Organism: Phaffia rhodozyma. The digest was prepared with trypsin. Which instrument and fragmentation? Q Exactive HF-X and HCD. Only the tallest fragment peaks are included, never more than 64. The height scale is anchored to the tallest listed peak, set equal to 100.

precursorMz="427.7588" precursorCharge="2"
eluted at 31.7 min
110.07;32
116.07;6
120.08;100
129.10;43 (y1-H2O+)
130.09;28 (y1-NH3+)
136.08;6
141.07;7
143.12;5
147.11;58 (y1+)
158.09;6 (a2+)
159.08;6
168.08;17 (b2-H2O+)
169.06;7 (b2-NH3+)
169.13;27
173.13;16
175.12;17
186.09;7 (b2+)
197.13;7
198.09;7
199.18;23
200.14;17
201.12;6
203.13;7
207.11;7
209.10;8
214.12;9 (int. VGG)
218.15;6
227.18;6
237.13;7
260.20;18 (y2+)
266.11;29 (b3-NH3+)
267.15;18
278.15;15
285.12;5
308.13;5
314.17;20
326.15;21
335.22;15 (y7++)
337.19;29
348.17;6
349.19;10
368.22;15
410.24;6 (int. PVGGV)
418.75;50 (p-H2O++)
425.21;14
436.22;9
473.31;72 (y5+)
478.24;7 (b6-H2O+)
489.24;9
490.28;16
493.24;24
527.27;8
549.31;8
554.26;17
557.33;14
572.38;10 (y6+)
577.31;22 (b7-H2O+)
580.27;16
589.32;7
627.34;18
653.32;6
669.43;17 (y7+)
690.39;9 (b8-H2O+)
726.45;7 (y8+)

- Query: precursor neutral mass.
  With 1.00728 as the proton mass, (m/z − 1.00728) × 2 = 853.503 Da.

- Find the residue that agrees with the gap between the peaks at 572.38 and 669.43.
  Delta = 97.05; match: proline (P) (residue mass 97.05).

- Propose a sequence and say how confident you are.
  QGPVGGVLK, 0.99
Looks chimeric with: STHVEFSGSAMK (3+), giving y2+ 278.15, b3+ 326.15, y3+ 349.19, b4+ 425.21, y4+ 436.22, y5+ 493.24, b5+ 554.26, y6+ 580.27